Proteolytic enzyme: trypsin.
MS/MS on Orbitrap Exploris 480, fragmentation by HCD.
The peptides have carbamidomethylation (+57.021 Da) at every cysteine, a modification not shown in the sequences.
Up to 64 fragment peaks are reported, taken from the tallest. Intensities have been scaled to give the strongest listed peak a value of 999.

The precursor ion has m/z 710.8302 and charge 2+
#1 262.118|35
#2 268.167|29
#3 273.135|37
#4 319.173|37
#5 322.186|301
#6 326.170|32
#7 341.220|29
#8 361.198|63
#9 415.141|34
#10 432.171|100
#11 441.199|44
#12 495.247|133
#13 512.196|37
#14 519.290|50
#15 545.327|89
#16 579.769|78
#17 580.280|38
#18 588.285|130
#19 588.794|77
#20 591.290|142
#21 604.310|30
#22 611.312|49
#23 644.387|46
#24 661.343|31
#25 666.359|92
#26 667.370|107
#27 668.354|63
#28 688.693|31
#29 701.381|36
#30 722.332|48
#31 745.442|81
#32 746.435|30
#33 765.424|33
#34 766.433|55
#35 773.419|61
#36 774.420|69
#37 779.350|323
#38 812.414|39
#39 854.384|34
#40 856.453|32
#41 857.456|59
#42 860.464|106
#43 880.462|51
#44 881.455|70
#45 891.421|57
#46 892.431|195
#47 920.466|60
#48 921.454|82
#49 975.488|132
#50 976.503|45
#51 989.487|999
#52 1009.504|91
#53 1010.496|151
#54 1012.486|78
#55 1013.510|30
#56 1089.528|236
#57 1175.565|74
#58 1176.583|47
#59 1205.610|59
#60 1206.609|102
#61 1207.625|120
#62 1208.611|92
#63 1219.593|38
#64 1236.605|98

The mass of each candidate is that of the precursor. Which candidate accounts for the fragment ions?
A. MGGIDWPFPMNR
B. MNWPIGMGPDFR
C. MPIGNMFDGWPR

Answer: B (MNWPIGMGPDFR). Matched b and y ions by option: 2 for A, 10 for B and 0 for C.

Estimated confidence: confident
Assigned peaks: internal PIG 268.167; y(2) 322.186; b(3)-NH3 415.141; b(3) 432.171; y(9)++ 495.247; b(4)-NH3 512.196; y(10)-NH3++ 579.769; y(10)++ 588.285; y(5) 591.290; y(6) 722.332; y(7) 779.350; y(8) 892.431; y(9) 989.487; y(10) 1175.565